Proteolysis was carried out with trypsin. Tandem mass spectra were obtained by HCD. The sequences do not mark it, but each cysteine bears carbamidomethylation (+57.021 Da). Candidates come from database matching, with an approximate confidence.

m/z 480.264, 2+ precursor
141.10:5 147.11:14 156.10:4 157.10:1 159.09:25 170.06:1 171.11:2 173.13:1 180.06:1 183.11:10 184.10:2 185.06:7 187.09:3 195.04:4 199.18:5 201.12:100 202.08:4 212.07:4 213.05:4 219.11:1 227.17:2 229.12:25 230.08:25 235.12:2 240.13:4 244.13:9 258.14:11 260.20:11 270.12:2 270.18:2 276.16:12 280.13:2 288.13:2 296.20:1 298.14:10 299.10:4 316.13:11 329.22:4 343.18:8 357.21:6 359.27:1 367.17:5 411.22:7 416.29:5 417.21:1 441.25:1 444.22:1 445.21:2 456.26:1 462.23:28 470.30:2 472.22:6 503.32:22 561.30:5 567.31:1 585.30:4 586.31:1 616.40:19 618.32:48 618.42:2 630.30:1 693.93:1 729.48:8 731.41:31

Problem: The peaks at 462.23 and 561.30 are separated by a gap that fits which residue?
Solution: Gap of 99.07 observed, consistent with residue mass 99.07 for valine (V).

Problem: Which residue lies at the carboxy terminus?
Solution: K, that is, lysine.

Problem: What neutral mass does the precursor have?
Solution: 958.513 Da = 2 × (m/z − 1.00728).

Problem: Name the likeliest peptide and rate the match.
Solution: DLIGVWEK - 0.99

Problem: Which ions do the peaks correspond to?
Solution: 147.11 [y1] | 157.10 [internal GV] | 159.09 [imm W] | 171.11 [internal IG] | 199.18 [internal LI-CO] | 201.12 [a2] | 227.17 [internal LI] | 229.12 [b2] | 258.14 [y2-H2O] | 270.18 [internal IGV] | 276.16 [y2] | 288.13 [internal WE-CO] | 316.13 [internal WE] | 343.18 [internal GVW] | 444.22 [y3-H2O] | 445.21 [y3-NH3] | 456.26 [internal IGVW] | 462.23 [y3] | 472.22 [internal GVWE] | 561.30 [y4] | 618.32 [y5] | 731.41 [y6]
Apparently also in the isolation window: DNLLSGVLK, 2+, precursor 479.78. Ions: 230.08 [b2] | 260.20 [y2] | 359.27 [y3] | 416.29 [y4] | 503.32 [y5] | 616.40 [y6] | 729.48 [y7]